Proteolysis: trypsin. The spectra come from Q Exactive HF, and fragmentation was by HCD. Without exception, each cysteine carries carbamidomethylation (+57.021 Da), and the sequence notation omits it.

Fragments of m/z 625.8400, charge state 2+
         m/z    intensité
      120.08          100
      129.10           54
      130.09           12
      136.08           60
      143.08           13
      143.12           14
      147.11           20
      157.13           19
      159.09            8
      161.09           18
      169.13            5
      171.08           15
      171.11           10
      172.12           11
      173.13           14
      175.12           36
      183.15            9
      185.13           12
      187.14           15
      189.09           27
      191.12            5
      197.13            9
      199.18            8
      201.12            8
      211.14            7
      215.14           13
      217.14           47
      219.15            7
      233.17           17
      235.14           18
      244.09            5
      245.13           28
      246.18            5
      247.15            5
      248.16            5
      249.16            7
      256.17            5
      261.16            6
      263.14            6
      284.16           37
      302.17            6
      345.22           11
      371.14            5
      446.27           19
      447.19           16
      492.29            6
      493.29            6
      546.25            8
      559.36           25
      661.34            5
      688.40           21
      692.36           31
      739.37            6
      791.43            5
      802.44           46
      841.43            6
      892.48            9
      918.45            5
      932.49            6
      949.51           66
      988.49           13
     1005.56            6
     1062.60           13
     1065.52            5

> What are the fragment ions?
175.12: y1+ +R
345.22: y3+ +GI
446.27: y4+ +T
559.36: y5+ +L
688.40: y6+ +E
802.44: y7+ +N
949.51: y8+ +F
1062.60: y9+ +I
189.09: b2+ +ST
302.17: b3+ +I
932.49: y8-NH3+
171.08: b2-H2O+
284.16: b3-H2O+
546.25: b5-NH3+
161.09: a2+
143.12: internal GI-CO
171.11: internal GI
187.14: internal TI-CO
197.13: internal TI-H2O
215.14: internal TI
233.17: internal IF-CO
244.09: internal NE
261.16: internal IF
120.08: F immonium

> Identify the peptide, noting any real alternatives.
STIFNELTGIR
Estimated confidence: 99%
Probably mixed in: MLITVPSFDVK (2+, m/z 625.35): y1+ 147.11, b2+ 245.13, y2+ 246.18, y6+ 692.36, y7+ 791.43, y8+ 892.48, y9+ 1005.56